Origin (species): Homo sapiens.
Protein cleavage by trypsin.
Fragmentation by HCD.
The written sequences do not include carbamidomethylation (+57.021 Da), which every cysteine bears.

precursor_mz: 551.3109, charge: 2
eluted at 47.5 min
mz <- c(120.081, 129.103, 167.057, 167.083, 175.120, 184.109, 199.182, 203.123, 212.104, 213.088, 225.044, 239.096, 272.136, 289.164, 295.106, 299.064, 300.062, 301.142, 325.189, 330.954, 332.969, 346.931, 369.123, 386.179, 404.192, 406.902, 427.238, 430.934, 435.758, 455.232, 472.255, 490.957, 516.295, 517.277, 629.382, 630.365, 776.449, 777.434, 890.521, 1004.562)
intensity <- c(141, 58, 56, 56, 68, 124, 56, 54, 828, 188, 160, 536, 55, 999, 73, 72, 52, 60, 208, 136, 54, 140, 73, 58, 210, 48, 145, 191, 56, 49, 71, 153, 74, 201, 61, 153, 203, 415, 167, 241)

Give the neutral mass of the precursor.
Neutral mass = 2 × (m/z − 1.00728) = 1100.607 Da.

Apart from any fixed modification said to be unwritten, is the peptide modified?
Yes, the following: deamidation on N7.

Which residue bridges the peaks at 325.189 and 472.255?
The gap comes to 147.066. The residue that fits is phenylalanine (F), residue mass 147.068.

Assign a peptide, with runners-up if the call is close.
{"PNIFILN[Deamidated]NR": "99%"}

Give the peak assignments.
immonium F at 120.081 | y1 at 175.120 | a2 at 184.109 | b2 at 212.104 | y2-NH3 at 272.136 | y2 at 289.164 | b3 at 325.189 | y3-H2O at 386.179 | y3 at 404.192 | b4-NH3 at 455.232 | b4 at 472.255 | y4 at 517.277 | y5 at 630.365 | y6 at 777.434 | y7 at 890.521 | y8 at 1004.562

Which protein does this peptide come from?
Mitofusin-1 (MFN1, Q8IWA4), residues 230 to 238 (other genes whose proteins hold it: 1).